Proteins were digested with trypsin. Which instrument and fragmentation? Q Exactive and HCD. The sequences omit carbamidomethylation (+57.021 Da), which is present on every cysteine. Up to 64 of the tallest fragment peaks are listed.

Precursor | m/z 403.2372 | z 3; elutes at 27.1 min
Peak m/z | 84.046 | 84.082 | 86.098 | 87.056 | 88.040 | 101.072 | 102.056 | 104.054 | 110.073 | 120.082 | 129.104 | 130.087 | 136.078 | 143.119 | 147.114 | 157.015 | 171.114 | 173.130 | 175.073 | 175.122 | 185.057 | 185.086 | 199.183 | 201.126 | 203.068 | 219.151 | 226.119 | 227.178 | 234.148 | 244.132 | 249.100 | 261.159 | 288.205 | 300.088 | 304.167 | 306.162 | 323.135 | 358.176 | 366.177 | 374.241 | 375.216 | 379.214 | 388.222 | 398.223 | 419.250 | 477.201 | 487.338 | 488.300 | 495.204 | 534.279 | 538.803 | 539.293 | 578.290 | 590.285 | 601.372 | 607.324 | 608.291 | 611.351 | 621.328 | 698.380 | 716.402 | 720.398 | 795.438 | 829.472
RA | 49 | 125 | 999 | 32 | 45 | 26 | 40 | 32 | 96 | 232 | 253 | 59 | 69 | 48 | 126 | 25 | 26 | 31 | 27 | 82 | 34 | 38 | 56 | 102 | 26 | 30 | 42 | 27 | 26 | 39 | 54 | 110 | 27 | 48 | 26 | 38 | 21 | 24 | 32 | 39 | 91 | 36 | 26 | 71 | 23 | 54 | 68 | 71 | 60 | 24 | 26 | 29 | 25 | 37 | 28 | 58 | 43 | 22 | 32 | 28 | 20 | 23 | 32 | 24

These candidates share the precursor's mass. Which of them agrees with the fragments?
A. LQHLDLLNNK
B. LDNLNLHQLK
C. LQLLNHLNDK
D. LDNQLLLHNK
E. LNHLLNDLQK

The answer is A. Ion matches (b and y): 7 for A, 1 for B, 1 for C, 3 for D and 1 for E.

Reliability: 0.99
Fragment ions:
84.046 → Q-NH3 immonium
84.082 → K-NH3 immonium
86.098 → L/I immonium
87.056 → N immonium
88.040 → D immonium
101.072 → Q immonium
110.073 → H immonium
129.104 → y1-H2O
130.087 → y1-NH3
147.114 → y1
199.183 → internal LL-CO
227.178 → internal LL
244.132 → y2-NH3
261.159 → y2
304.167 → b5++
358.176 → y3-NH3
379.214 → b3
538.803 → y9-H2O++
539.293 → y9-NH3++
601.372 → y5
607.324 → b5
716.402 → y6